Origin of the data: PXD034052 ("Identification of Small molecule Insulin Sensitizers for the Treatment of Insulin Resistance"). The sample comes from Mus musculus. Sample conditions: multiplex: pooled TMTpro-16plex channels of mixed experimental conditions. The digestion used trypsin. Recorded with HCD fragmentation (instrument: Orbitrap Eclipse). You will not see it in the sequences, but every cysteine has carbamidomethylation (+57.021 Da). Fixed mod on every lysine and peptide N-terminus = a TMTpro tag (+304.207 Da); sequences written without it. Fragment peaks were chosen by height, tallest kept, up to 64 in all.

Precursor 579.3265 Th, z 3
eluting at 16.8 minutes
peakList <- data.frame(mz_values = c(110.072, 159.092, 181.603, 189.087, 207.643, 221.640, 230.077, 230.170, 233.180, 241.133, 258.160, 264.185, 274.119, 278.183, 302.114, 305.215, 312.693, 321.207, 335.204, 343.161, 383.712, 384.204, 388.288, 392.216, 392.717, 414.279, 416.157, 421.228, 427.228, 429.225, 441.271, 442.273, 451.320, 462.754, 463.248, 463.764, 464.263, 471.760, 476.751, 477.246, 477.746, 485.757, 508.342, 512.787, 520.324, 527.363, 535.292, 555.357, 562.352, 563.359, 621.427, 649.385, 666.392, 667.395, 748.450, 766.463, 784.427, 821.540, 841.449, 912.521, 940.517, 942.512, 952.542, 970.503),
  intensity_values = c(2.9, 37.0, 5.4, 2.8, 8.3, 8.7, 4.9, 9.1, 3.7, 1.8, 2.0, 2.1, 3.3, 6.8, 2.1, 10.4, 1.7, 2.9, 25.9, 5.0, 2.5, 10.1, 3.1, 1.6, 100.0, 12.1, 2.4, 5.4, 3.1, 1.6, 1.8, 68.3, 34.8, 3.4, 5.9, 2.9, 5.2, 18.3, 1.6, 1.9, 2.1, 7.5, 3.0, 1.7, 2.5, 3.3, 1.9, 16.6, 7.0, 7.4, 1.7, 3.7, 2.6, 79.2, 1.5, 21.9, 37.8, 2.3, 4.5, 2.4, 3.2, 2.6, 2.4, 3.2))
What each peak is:
m/z 392.717: b(4)^2
m/z 667.395: y(3)
m/z 442.273: b(1)
m/z 784.427: b(4)
m/z 159.092: imm. W
m/z 451.320: y(1)
m/z 335.204: b(3)^2
m/z 766.463: y(4)
m/z 555.357: b(2)
m/z 414.279: a(1)
m/z 305.215: whole tag
m/z 384.204: b(4)-17^2
m/z 221.640: b(1)^2
m/z 485.757: b(5)^2
m/z 562.352: y(2)-18
m/z 278.183: b(2)^2
m/z 343.161: int(IND)
m/z 230.077: int(ND)
m/z 649.385: y(3)-18
m/z 274.119: int(DW-28)
m/z 527.363: a(2)
m/z 970.503: b(5)
m/z 110.072: imm. H
m/z 942.512: a(5)
m/z 383.712: b(4)-18^2
m/z 952.542: y(5)
m/z 416.157: int(NDW)
m/z 477.746: b(5)-17^2 iso1
m/z 302.114: int(DW)
m/z 477.246: b(5)-17^2
m/z 535.292: b(6)^2
m/z 476.751: b(5)-18^2
m/z 748.450: y(4)-18
Possible peptides: {"HINDWVSEK": "99%"}
Modified residues: only the fixed ones; Matched intensity: 81%; Backbone bonds with an ion: 7 of 8; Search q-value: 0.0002; Organism: Mus musculus; Measured neutral mass: 1734.958 Da